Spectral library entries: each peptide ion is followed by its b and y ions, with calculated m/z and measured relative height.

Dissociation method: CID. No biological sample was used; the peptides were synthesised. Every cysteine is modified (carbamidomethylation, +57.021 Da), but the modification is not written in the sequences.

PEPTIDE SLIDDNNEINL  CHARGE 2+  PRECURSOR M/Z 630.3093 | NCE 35
mass=201.123 | height=7 | ann=b2
mass=246.145 | height=37 | ann=y2
mass=314.207 | height=24 | ann=b3
mass=359.229 | height=16 | ann=y3
mass=429.234 | height=7 | ann=b4
mass=488.271 | height=20 | ann=y4
mass=544.261 | height=23 | ann=b5
mass=602.314 | height=64 | ann=y5
mass=658.304 | height=9 | ann=b6
mass=716.357 | height=12 | ann=y6
mass=772.347 | height=14 | ann=b7
mass=831.384 | height=12 | ann=y7
mass=901.390 | height=33 | ann=b8
mass=946.411 | height=29 | ann=y8
mass=1014.474 | height=100 | ann=b9
mass=1059.495 | height=4 | ann=y9
mass=1128.517 | height=21 | ann=b10

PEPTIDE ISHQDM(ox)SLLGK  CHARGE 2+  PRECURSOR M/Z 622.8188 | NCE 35
mass=201.123 | height=1 | ann=b2
mass=204.134 | height=9 | ann=y2
mass=259.171 | height=1 | ann=y5++
mass=291.138 | height=1 | ann=b5++
mass=317.218 | height=7 | ann=y3
mass=338.182 | height=5 | ann=b3
mass=390.202 | height=2 | ann=y7++
mass=408.171 | height=1 | ann=b7++
mass=430.302 | height=4 | ann=y4
mass=454.231 | height=2 | ann=y8++
mass=466.241 | height=6 | ann=b4
mass=517.334 | height=3 | ann=y5
mass=521.255 | height=6 | ann=b9++
mass=522.761 | height=100 | ann=y9++
mass=549.766 | height=1 | ann=b10++
mass=566.277 | height=23 | ann=y10++
mass=581.268 | height=14 | ann=b5
mass=664.370 | height=9 | ann=y6
mass=728.303 | height=3 | ann=b6
mass=779.397 | height=11 | ann=y7
mass=815.335 | height=1 | ann=b7
mass=907.455 | height=17 | ann=y8
mass=928.419 | height=6 | ann=b8
mass=1041.503 | height=22 | ann=b9
mass=1044.514 | height=3 | ann=y9
mass=1098.525 | height=7 | ann=b10
mass=1131.546 | height=1 | ann=y10

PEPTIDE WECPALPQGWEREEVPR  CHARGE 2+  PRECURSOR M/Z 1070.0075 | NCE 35
mass=316.129 | height=4 | ann=b2
mass=371.240 | height=53 | ann=y3
mass=476.160 | height=12 | ann=b3
mass=500.283 | height=44 | ann=y4
mass=573.213 | height=6 | ann=b4
mass=579.289 | height=9 | ann=y9++
mass=629.325 | height=34 | ann=y5
mass=643.318 | height=3 | ann=y10++
mass=644.250 | height=6 | ann=b5
mass=691.844 | height=40 | ann=y11++
mass=757.334 | height=30 | ann=b6
mass=785.426 | height=74 | ann=y6
mass=820.370 | height=3 | ann=b13++
mass=832.431 | height=100 | ann=y14++
mass=854.387 | height=12 | ann=b7
mass=884.891 | height=11 | ann=b14++
mass=934.425 | height=12 | ann=b15++
mass=982.445 | height=23 | ann=b8
mass=982.952 | height=23 | ann=b16++
mass=1039.467 | height=45 | ann=b9
mass=1100.548 | height=10 | ann=y8
mass=1157.570 | height=14 | ann=y9
mass=1225.546 | height=12 | ann=b10
mass=1285.628 | height=1 | ann=y10
mass=1354.589 | height=20 | ann=b11
mass=1382.681 | height=25 | ann=y11
mass=1495.765 | height=4 | ann=y12
mass=1510.690 | height=6 | ann=b12
mass=1566.802 | height=2 | ann=y13
mass=1639.732 | height=11 | ann=b13
mass=1663.855 | height=6 | ann=y14
mass=1768.775 | height=23 | ann=b14
mass=1867.843 | height=7 | ann=b15

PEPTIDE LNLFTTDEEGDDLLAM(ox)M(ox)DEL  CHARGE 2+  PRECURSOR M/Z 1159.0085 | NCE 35
mass=341.218 | height=1 | ann=b3
mass=376.171 | height=2 | ann=y3
mass=488.287 | height=13 | ann=b4
mass=523.207 | height=10 | ann=y4
mass=589.334 | height=5 | ann=b5
mass=670.242 | height=40 | ann=y5
mass=690.382 | height=7 | ann=b6
mass=741.279 | height=87 | ann=y6
mass=805.409 | height=8 | ann=b7
mass=854.363 | height=43 | ann=y7
mass=934.452 | height=11 | ann=b8
mass=967.448 | height=13 | ann=y8
mass=1063.494 | height=25 | ann=b9
mass=1082.474 | height=21 | ann=y9
mass=1120.516 | height=7 | ann=b10
mass=1197.501 | height=5 | ann=y10
mass=1235.543 | height=14 | ann=b11
mass=1254.523 | height=42 | ann=y11
mass=1350.570 | height=17 | ann=b12
mass=1383.565 | height=14 | ann=y12
mass=1463.654 | height=31 | ann=b13
mass=1512.608 | height=18 | ann=y13
mass=1576.738 | height=100 | ann=b14
mass=1627.635 | height=15 | ann=y14
mass=1647.775 | height=43 | ann=b15
mass=1728.683 | height=11 | ann=y15
mass=1794.810 | height=8 | ann=b16
mass=1829.730 | height=29 | ann=y16
mass=1941.846 | height=2 | ann=b17
mass=1976.799 | height=6 | ann=y17

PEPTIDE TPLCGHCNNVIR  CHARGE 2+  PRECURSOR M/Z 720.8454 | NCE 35
mass=288.203 | height=7 | ann=y2
mass=312.192 | height=11 | ann=b3
mass=333.655 | height=2 | ann=b6++
mass=387.271 | height=5 | ann=y3
mass=388.198 | height=3 | ann=y6++
mass=456.727 | height=16 | ann=y7++
mass=472.222 | height=20 | ann=b4
mass=485.238 | height=10 | ann=y8++
mass=501.314 | height=10 | ann=y4
mass=529.244 | height=7 | ann=b5
mass=565.253 | height=69 | ann=y9++
mass=577.247 | height=18 | ann=b10++
mass=615.357 | height=22 | ann=y5
mass=621.795 | height=100 | ann=y10++
mass=666.303 | height=22 | ann=b6
mass=670.322 | height=70 | ann=y11++
mass=775.388 | height=44 | ann=y6
mass=826.333 | height=5 | ann=b7
mass=912.447 | height=27 | ann=y7
mass=940.376 | height=4 | ann=b8
mass=969.468 | height=57 | ann=y8
mass=1054.419 | height=2 | ann=b9
mass=1129.499 | height=58 | ann=y9
mass=1153.488 | height=8 | ann=b10
mass=1242.583 | height=12 | ann=y10
mass=1266.572 | height=16 | ann=b11
mass=1339.636 | height=2 | ann=y11

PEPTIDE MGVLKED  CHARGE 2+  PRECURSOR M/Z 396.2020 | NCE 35
mass=134.045 | height=2 | ann=y1
mass=189.069 | height=31 | ann=b2
mass=263.087 | height=3 | ann=y2
mass=265.162 | height=1 | ann=b5++
mass=288.138 | height=42 | ann=b3
mass=302.171 | height=7 | ann=y5++
mass=329.683 | height=3 | ann=b6++
mass=330.682 | height=1 | ann=y6++
mass=391.182 | height=3 | ann=y3
mass=401.222 | height=2 | ann=b4
mass=504.266 | height=71 | ann=y4
mass=529.317 | height=2 | ann=b5
mass=603.335 | height=37 | ann=y5
mass=658.359 | height=6 | ann=b6
mass=660.356 | height=100 | ann=y6